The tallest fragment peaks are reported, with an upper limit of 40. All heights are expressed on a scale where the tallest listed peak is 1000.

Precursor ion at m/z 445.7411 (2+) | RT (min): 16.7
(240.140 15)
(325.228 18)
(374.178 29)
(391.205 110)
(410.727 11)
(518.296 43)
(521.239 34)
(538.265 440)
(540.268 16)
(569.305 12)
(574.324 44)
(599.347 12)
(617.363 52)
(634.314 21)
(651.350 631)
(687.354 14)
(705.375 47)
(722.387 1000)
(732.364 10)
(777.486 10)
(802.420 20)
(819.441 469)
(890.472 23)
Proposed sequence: APAIFSER, confident, 99%
PTMs: none
Molecular formula: C40H63N11O12
Error: +2.1 ppm
Share of listed intensity explained: 86%
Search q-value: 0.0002
Protein: Small ribosomal subunit protein eS1 (AM587_10012785, W2JL72)
Residues: 34-41
Protein's organism: Phytophthora nicotianae
Peak assignments: {"538.265": "y4", "651.350": "y5", "722.387": "y6", "819.441": "y7", "521.239": "y4-NH3", "634.314": "y5-NH3", "802.420": "y7-NH3", "569.305": "b6-H2O", "890.472": "precursor"}

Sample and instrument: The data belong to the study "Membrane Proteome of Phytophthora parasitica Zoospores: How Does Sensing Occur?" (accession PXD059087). Biological source: Phytophthora nicotianae. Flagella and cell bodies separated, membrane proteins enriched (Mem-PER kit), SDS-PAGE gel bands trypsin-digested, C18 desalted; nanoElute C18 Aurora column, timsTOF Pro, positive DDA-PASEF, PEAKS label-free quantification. Conditions of this sample: material: zoospore flagella membrane fraction; time: zoospore stage; medium: V8 liquid medium, then 2% water agar for 7 days, zoospores released in water; extract: membrane-enriched (Mem-PER), SDS-PAGE gel band in-gel tryptic digest. Protein digestion was performed with trypsin. Spectra were acquired on timsTOF Pro.